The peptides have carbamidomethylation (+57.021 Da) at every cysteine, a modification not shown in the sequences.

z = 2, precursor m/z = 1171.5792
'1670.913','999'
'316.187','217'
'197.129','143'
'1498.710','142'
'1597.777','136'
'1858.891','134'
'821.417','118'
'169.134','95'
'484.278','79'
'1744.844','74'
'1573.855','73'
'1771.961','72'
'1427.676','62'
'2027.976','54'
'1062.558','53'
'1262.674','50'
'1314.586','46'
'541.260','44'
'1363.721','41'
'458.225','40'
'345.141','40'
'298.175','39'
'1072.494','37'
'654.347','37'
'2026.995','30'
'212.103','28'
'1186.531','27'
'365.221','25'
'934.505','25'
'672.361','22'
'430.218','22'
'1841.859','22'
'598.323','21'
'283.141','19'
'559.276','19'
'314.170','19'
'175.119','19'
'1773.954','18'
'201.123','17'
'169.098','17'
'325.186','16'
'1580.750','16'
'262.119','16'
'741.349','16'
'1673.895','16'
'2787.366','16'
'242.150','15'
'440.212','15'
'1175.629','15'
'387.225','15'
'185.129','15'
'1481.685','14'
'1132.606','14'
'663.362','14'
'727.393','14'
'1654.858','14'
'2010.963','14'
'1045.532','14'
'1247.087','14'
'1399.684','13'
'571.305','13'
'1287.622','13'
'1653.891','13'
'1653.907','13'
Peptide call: TFSDQWGLHNQLAVFNPAPVT, 99%
Chemical formula: C108H156N28O31
Backbone bonds with an ion: 10 of 20
Residues whose order the peaks leave open: T1-H9, P19-T21
Fragment ions:
- 201.123: y2-H2O
- 283.141: NPA internal
- 298.175: y3-H2O
- 316.187: y3
- 365.221: PAPV internal
- 387.225: y4
- 484.278: y5
- 598.323: y6
- 741.349: b13-NH3^2
- 1072.494: b9
- 1186.531: b10
- 1314.586: b11
- 1399.684: a12
- 1427.676: b12
- 1481.685: b13-NH3
- 1498.710: b13
- 1580.750: b14-NH3
- 1597.777: b14
- 1744.844: b15
- 1841.859: b16-NH3
- 1858.891: b16
- 2026.995: b18

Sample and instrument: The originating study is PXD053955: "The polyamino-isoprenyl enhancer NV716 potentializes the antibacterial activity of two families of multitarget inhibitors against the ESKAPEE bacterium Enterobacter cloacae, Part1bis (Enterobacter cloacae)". The material is from Enterobacter cloacae. Conditions of this sample: strain: ATCC 23355; material: cell lysate; extract: streptavidin enrichment of click-labelled proteins. Digested with trypsin. Spectra from Q Exactive Plus. Processing: isotope clusters collapsed and converted to charge 1; other peaks left as measured.